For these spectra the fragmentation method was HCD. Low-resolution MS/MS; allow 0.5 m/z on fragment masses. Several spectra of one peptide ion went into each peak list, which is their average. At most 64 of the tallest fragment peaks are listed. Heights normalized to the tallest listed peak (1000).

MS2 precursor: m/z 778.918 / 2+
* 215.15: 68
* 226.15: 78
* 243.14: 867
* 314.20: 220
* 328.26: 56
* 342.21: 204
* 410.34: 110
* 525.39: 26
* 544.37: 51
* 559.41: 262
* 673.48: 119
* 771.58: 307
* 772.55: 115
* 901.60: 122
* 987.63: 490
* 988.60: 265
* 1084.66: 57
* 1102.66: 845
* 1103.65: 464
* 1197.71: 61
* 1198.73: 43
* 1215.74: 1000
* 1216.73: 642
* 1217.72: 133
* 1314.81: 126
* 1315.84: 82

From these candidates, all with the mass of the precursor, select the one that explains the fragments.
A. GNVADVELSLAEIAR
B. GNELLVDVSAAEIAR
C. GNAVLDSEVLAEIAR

C fits best.

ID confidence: near certain
Fragment matches: a(3) = 215.15, b(3)-NH3 = 226.15, b(3) = 243.14, a(4) = 314.20, b(4) = 342.21, y(5) = 559.41, y(7) = 771.58, y(7) iso1 = 772.55, y(9) = 987.63, y(9) iso1 = 988.60, y(10)-H2O = 1084.66, y(10) = 1102.66, y(10) iso1 = 1103.65, y(11)-H2O = 1197.71, y(11) = 1215.74, y(11) iso1 = 1216.73, y(12) = 1314.81, y(12) iso1 = 1315.84